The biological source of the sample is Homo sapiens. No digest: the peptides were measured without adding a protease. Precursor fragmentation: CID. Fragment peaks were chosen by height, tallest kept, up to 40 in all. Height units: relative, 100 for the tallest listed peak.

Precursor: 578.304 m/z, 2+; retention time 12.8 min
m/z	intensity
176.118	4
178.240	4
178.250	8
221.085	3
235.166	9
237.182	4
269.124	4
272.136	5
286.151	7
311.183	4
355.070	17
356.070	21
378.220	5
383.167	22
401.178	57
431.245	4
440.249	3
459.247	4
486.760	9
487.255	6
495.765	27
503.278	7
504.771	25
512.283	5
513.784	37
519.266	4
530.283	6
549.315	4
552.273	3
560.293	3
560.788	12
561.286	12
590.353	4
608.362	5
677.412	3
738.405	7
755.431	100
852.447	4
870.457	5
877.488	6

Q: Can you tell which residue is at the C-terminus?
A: Phenylalanine, written F.

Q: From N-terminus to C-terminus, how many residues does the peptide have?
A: It contains 9 residues.

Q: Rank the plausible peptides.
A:
  ERDPKAHRF - 0.99

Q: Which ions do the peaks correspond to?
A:
y(6) 755.431
b(3) 401.178
y(8) 2+ 513.784
b(8) 2+ 495.765
b(3)-H2O 383.167
b(8)-H2O 2+ 486.760
b(2) 286.151
y(6)-NH3 738.405
b(8)-NH3 2+ 487.255
y(4) 530.283
y(6) 2+ 378.220
y(7) 870.457
internal RD 272.136
b(2)-NH3 269.124
y(7)-H2O 852.447
internal PKAHR 590.353
y(3) 459.247

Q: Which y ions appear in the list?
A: y3, y4, y6, y7 and y8.